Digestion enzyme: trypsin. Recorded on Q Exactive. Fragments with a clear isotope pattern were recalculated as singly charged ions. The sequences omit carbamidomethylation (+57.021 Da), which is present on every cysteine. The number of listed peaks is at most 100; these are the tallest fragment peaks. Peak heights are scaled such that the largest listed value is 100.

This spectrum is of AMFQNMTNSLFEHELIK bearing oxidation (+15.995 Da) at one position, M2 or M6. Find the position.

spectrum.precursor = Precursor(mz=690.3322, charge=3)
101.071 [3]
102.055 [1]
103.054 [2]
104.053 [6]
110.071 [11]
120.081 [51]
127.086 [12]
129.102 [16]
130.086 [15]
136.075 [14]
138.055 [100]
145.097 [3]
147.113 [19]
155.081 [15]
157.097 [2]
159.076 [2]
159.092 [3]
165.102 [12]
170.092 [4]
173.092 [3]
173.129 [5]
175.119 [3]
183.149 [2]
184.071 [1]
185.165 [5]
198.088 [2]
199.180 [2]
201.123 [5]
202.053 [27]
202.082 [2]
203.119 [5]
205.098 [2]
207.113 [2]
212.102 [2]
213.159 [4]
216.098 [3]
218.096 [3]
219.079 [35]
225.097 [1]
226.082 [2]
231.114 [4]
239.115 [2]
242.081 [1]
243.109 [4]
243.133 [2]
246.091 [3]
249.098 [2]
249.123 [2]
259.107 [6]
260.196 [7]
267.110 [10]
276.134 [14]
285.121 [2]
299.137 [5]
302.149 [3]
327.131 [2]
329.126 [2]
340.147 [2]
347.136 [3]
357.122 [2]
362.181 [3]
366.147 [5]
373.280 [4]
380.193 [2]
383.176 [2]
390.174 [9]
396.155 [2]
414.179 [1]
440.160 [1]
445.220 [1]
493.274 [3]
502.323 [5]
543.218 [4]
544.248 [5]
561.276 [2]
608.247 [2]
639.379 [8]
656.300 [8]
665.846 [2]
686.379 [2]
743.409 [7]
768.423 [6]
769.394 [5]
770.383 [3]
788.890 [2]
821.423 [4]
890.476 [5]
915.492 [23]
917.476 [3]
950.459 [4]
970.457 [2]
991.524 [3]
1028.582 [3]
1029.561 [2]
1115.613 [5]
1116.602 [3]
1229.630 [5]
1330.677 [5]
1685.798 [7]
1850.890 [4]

The observation of b2 at 219.079, b3 at 366.147 and y15 at 1850.890 is consistent with M2 and inconsistent with M6. The modified site is M2, giving AM[+15.9949]FQNMTNSLFEHELIK.

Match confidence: secure
Assigned peaks:
Imm-F	120.081
b2	219.079
y7	915.492
y1	147.113
y1-H2O	129.102
y1-NH3	130.086
b2-CH4SO	155.081
Imm-H	110.071
FQN internal	390.174
y5	639.379
y2	260.196
y6	768.423
Imm-M	104.053
y9	1115.613
b3	366.147
y4	502.323
b5-CH4SO	544.248
FEHE internal	543.218
y3	373.280
y15	1850.890
Imm-Q	101.071
HEL-H2O internal	362.181
y8	1028.582
b3-CH4SO	302.149
HELI internal	493.274
NMT internal	347.136
y11²⁺	665.846
HEL internal	380.193
b5	608.247
NMT-H2O internal	329.126
Imm-E	102.055
FEH internal	414.179